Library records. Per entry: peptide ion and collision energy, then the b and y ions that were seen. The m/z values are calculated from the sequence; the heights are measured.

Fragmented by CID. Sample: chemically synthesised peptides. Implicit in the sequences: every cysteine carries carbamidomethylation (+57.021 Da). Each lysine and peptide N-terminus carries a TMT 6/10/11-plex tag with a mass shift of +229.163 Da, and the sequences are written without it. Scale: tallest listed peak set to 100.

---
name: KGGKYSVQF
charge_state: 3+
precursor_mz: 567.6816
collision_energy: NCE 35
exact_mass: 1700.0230
peak_mz: [294.145, 529.868, 557.808, 587.428, 611.400, 654.916, 701.471, 704.450, 768.479, 1114.609]
height: [17, 17, 6, 6, 28, 50, 17, 100, 56, 11]
assignment: ["y2", "b4++", "y8++", "b1", "b5++", "b6++", "b3", "b7++", "b8++", "y8"]

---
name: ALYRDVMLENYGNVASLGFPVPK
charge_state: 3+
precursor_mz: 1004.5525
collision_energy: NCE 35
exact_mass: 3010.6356
peak_mz: [376.276, 408.763, 414.291, 424.745, 473.328, 474.279, 572.397, 577.355, 596.341, 660.863, 669.450, 717.884, 733.456, 799.416, 816.518, 827.927, 846.470, 848.483, 873.540, 884.948, 934.482, 947.551, 967.533, 970.001, 986.624, 1013.517, 1070.059, 1073.656, 1078.592, 1098.570, 1140.101, 1144.693, 1172.104, 1191.676, 1220.630, 1243.761, 1270.164, 1299.683, 1318.691, 1320.718, 1356.225, 1414.826, 1434.761, 1597.825, 1654.846, 1768.889, 1867.957, 1938.995]
height: [6, 1, 2, 3, 70, 13, 3, 1, 2, 4, 55, 5, 1, 8, 13, 4, 1, 7, 38, 42, 48, 5, 2, 47, 10, 20, 26, 13, 5, 74, 1, 13, 100, 6, 4, 2, 24, 1, 1, 7, 1, 2, 3, 3, 1, 1, 1, 1]
assignment: ["y1", "y5++", "b2", "b5++", "y2", "b6++", "y3", "b3", "b8++", "b9++", "y4", "b10++", "b4", "b11++", "y5", "b12++", "y14++", "b5", "y6", "b13++", "b14++", "b6", "y16++", "b15++", "y7", "b16++", "b17++", "y8", "b7", "b18++", "y19++", "y9", "b19++", "b8", "b20++", "y10", "b21++", "y21++", "b22++", "b9", "y22++", "y12", "b10", "b11", "b12", "b13", "b14", "b15"]

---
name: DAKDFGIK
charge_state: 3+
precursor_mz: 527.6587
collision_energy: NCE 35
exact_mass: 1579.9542
peak_mz: [273.694, 345.197, 376.276, 387.250, 416.234, 444.763, 489.360, 518.297, 546.381, 583.371, 603.350, 618.889, 693.450, 808.477, 888.519]
height: [1, 9, 9, 3, 2, 100, 3, 7, 12, 4, 8, 27, 34, 3, 2]
assignment: ["y3++", "b1", "y1", "b3++", "b2", "b4++", "y2", "b5++", "y3", "y6++", "b7++", "y7++", "y4", "y5", "b4"]

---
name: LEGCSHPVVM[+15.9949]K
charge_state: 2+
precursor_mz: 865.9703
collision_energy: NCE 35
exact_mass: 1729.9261
peak_mz: [343.254, 376.276, 457.224, 472.297, 505.750, 523.311, 529.318, 601.815, 604.818, 622.380, 630.326, 678.336, 689.349, 694.847, 721.448, 776.381, 818.501, 913.440, 955.560, 1010.493, 1042.592, 1109.561, 1202.622, 1208.630, 1259.644, 1355.665, 1388.686]
height: [12, 18, 1, 36, 2, 15, 8, 2, 4, 16, 4, 4, 18, 7, 4, 29, 82, 100, 11, 2, 12, 22, 3, 27, 18, 7, 5]
assignment: ["b1", "y1", "b6++", "b2", "b7++", "y2", "b3", "y8++", "b9++", "y3", "y9++", "b10++", "b4", "y10++", "y4", "b5", "y5", "b6", "y6", "b7", "y7", "b8", "y8", "b9", "y9", "b10", "y10"]

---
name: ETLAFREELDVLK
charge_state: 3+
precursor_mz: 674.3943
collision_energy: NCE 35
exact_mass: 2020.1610
peak_mz: [359.213, 376.276, 460.260, 474.279, 489.360, 538.801, 573.345, 588.428, 603.322, 615.866, 644.382, 659.864, 689.401, 703.455, 717.377, 724.919, 766.912, 781.461, 791.450, 816.539, 823.454, 831.985, 945.582, 1074.624, 1076.594, 1205.636, 1433.747]
height: [8, 23, 6, 13, 26, 11, 8, 88, 19, 1, 19, 25, 4, 18, 100, 7, 8, 7, 11, 17, 8, 32, 5, 6, 2, 1, 2]
assignment: ["b1", "y1", "b2", "b6++", "y2", "b7++", "b3", "y3", "b8++", "y8++", "b4", "b9++", "y9++", "y4", "b10++", "y10++", "b11++", "y11++", "b5", "y5", "b12++", "y12++", "y6", "y7", "b7", "b8", "b10"]

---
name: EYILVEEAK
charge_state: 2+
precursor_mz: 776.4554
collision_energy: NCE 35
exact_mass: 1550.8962
peak_mz: [359.213, 376.276, 402.737, 447.313, 522.276, 576.355, 635.360, 705.398, 748.444, 804.466, 847.513, 917.551, 976.555, 1030.635, 1105.598, 1176.635, 1193.698]
height: [40, 29, 23, 59, 64, 52, 96, 86, 95, 73, 67, 100, 53, 44, 49, 23, 57]
assignment: ["b1", "y1", "y5++", "y2", "b2", "y3", "b3", "y4", "b4", "y5", "b5", "y6", "b6", "y7", "b7", "b8", "y8"]

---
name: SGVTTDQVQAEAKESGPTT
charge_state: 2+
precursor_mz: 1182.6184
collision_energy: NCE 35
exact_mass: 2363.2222
peak_mz: [374.224, 473.292, 574.340, 591.262, 610.322, 675.387, 723.885, 790.414, 845.428, 887.491, 895.952, 918.473, 946.476, 948.520, 952.012, 995.528, 1017.541, 1019.557, 1024.039, 1072.565, 1123.089, 1145.600, 1148.600, 1216.637, 1219.637, 1345.680, 1347.695, 1416.717, 1446.764, 1574.822, 1689.849, 1773.975, 1790.897, 1891.945, 1903.017, 1990.049, 1991.013]
height: [4, 14, 10, 1, 1, 9, 1, 100, 2, 31, 8, 37, 5, 24, 91, 42, 36, 43, 52, 9, 36, 27, 19, 12, 20, 30, 19, 8, 12, 42, 8, 3, 6, 10, 3, 1, 2]
assignment: ["b2", "b3", "b4", "y6", "y10++", "b5", "y12++", "b6", "y14++", "b13++", "y15++", "b7", "y16++", "y7", "b14++", "b15++", "b8", "y8", "b16++", "b17++", "b18++", "b9", "y9", "b10", "y10", "b11", "y11", "b12", "y12", "y13", "y14", "b13", "y15", "y16", "b14", "b15", "y17"]

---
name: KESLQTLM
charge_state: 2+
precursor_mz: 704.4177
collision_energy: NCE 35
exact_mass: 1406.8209
peak_mz: [263.142, 458.797, 522.826, 573.350, 587.428, 629.892, 716.471, 803.503, 916.587, 1044.645, 1145.693]
height: [1, 13, 48, 80, 5, 100, 4, 3, 8, 9, 3]
assignment: ["y2", "b4++", "b5++", "b6++", "b1", "b7++", "b2", "b3", "b4", "b5", "b6"]

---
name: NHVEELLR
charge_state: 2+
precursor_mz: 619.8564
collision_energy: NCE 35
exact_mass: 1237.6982
peak_mz: [175.119, 288.203, 344.213, 355.195, 401.287, 419.716, 448.253, 476.258, 481.272, 530.330, 532.801, 580.340, 659.372, 709.383, 758.441, 838.426, 895.500, 951.510, 1064.594]
height: [5, 4, 30, 14, 48, 100, 7, 48, 33, 65, 8, 32, 24, 57, 27, 58, 43, 36, 43]
assignment: ["y1", "y2", "b1", "b4++", "y3", "b5++", "y7++", "b6++", "b2", "y4", "b7++", "b3", "y5", "b4", "y6", "b5", "y7", "b6", "b7"]

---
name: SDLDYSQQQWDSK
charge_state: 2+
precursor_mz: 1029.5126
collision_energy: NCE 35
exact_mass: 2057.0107
peak_mz: [317.202, 376.276, 432.229, 463.308, 545.313, 578.335, 660.340, 764.414, 823.404, 892.473, 910.436, 1038.494, 1148.590, 1166.553, 1235.622, 1294.611, 1398.685, 1480.691, 1513.712, 1595.718, 1626.796, 1682.750, 1741.823]
height: [2, 6, 30, 67, 7, 12, 100, 21, 19, 18, 12, 7, 8, 17, 24, 18, 65, 8, 10, 56, 16, 3, 4]
assignment: ["b1", "y1", "b2", "y2", "b3", "y3", "b4", "y4", "b5", "y5", "b6", "b7", "y7", "b8", "y8", "b9", "y9", "b10", "y10", "b11", "y11", "b12", "y12"]

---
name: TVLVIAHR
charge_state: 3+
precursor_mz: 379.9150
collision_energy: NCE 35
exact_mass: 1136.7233
peak_mz: [156.593, 175.119, 192.111, 248.653, 298.187, 312.178, 331.218, 354.729, 383.215, 430.286, 482.313, 496.299, 543.370, 595.367, 642.439, 755.523, 826.560]
height: [8, 20, 11, 62, 27, 32, 2, 4, 6, 25, 8, 97, 100, 16, 92, 6, 1]
assignment: ["y2++", "y1", "y3++", "y4++", "y5++", "y2", "b1", "y6++", "y3", "b2", "b7++", "y4", "b3", "y5", "b4", "b5", "b6"]

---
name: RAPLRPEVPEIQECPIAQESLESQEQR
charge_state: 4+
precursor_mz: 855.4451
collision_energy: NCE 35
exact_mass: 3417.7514
peak_mz: [303.178, 432.220, 539.321, 553.260, 560.279, 574.859, 582.335, 617.289, 635.679, 647.311, 652.807, 668.030, 687.906, 705.724, 709.350, 729.403, 744.448, 757.876, 772.089, 776.353, 808.478, 815.104, 823.546, 837.891, 844.114, 872.999, 881.809, 889.437, 902.413, 920.599, 924.823, 953.014, 955.806, 966.442, 976.469, 988.157, 996.520, 1011.836, 1039.534, 1058.083, 1082.220, 1087.505, 1093.601, 1105.512, 1157.631, 1222.152, 1233.571, 1265.668, 1304.608, 1322.210, 1514.745]
height: [3, 8, 2, 1, 9, 2, 3, 2, 9, 27, 4, 3, 2, 24, 1, 31, 3, 15, 21, 25, 4, 74, 19, 6, 21, 8, 27, 8, 2, 1, 100, 12, 1, 1, 16, 1, 50, 1, 36, 10, 33, 2, 5, 8, 4, 4, 5, 2, 6, 1, 1]
assignment: ["y2", "y3", "b12+++", "y9++", "y4", "b8++", "b13+++", "y10++", "b14+++", "y5", "y11++", "b15+++", "b10++", "b16+++", "y12++", "b17+++", "b11++", "y13++", "b18+++", "y6", "b12++", "b19+++", "b5", "y14++", "b20+++", "b13++", "b21+++", "y7", "y15++", "b6", "b22+++", "b14++", "y24+++", "y16++", "y8", "y25+++", "b24+++", "y26+++", "b25+++", "b16++", "b26+++", "y18++", "b17++", "y9", "b18++", "b19++", "y10", "b20++", "y11", "b21++", "y13"]

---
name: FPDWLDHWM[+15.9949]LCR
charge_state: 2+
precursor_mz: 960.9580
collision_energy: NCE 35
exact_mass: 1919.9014
peak_mz: [377.239, 589.318, 772.842, 775.398, 888.482, 918.407, 1003.509, 1332.598, 1544.677]
height: [27, 80, 27, 7, 13, 87, 100, 40, 27]
assignment: ["b1", "b3", "y11++", "b4", "b5", "y6", "b6", "y9", "y11"]